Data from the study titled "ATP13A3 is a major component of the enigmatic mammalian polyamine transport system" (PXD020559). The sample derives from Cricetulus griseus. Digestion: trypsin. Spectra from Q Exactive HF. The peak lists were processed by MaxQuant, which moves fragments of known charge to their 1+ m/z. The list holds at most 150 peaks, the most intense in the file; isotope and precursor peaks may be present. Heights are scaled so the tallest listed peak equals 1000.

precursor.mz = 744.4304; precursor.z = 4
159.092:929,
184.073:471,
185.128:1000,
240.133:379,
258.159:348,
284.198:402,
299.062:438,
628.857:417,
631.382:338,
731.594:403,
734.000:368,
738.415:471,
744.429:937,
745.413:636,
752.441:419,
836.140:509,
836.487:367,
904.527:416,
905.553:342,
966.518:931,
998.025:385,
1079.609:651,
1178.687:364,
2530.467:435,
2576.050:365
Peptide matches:
1. LAVWPVLRPQAAAPSPAAVLEVAHELLR: tentative, 60%
2. anything else: tentative, 40%
Precursor neutral mass: 2973.692 Da
Annotated peaks: y6 = 738.415, y8 = 966.518, y9 = 1079.609, y10 = 1178.687, b2 = 185.128, b3 = 284.198, precursor^4+ = 744.429, int(AAP) = 240.133, imm(W) = 159.092